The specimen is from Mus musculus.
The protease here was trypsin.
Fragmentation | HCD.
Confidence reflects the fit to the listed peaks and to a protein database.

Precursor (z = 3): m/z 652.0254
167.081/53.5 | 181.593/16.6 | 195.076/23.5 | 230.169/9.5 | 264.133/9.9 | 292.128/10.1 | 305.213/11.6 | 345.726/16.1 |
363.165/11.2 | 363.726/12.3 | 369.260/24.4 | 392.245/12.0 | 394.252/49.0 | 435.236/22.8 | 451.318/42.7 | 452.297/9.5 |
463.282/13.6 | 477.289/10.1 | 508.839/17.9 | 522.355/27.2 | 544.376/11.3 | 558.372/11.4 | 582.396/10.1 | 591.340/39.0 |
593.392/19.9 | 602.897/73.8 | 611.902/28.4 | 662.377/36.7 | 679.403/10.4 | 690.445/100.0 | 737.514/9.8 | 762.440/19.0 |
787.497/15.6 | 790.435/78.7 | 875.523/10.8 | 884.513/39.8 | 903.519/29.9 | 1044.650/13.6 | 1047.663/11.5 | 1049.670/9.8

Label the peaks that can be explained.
{"451.32": "y1 +K[TMTpro]", "522.36": "y2 +A", "593.39": "y3 +A", "690.45": "y4 +P", "345.73": "y4++", "787.50": "y5 +P", "394.25": "y5++", "392.25": "b1 +[TMTpro]-S", "463.28": "b2 +A", "591.34": "b3 +Q", "662.38": "b4 +A", "790.44": "b5 +Q", "903.52": "b6 +L", "477.29": "y7-H3PO4++", "762.44": "a5", "875.52": "a6", "305.21": "cleaved tag"}

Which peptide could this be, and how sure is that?
- [TMTpro]-SAQAQLPS[Phospho]PPAAK[TMTpro]	99%